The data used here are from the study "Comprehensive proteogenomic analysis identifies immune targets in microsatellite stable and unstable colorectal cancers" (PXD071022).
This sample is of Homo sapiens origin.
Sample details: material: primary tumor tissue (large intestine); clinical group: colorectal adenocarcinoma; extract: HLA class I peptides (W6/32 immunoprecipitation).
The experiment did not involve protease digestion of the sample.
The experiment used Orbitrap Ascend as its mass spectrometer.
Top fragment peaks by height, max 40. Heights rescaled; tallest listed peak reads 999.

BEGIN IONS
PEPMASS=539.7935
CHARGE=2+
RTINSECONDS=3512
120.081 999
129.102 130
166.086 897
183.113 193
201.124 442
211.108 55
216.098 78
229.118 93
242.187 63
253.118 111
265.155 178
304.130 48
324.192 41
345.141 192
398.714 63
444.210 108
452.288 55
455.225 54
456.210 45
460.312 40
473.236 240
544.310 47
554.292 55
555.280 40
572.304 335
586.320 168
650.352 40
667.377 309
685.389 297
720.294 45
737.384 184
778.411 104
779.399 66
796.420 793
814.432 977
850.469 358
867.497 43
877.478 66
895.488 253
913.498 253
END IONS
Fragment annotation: 166.086: y1, 265.155: y2, 737.384: y6, 850.469: y7, 229.118: b2, 685.389: b6, 814.432: b7, 913.498: b8, 211.108: b2-H2O, 324.192: b3-H2O, 452.288: b4-H2O, 667.377: b6-H2O, 796.420: b7-H2O, 398.714: b7-H2O++, 895.488: b8-H2O, 201.124: a2, 216.098: SQ internal, 242.187: IK internal, 345.141: SQE internal, 444.210: SQEV internal, 473.236: KSQE internal, 120.081: Imm-F
Proposed peptide: EVIKSQEVF - high
Mods: none; Molecular formula: C49H79N11O16; Matched intensity: 81%; Cleavages seen: 5 of 8; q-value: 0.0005; Protein match: TNF receptor-associated factor 5 (TRAF5, O00463); Protein's organism: Homo sapiens; Neutral mass: 1077.572 Da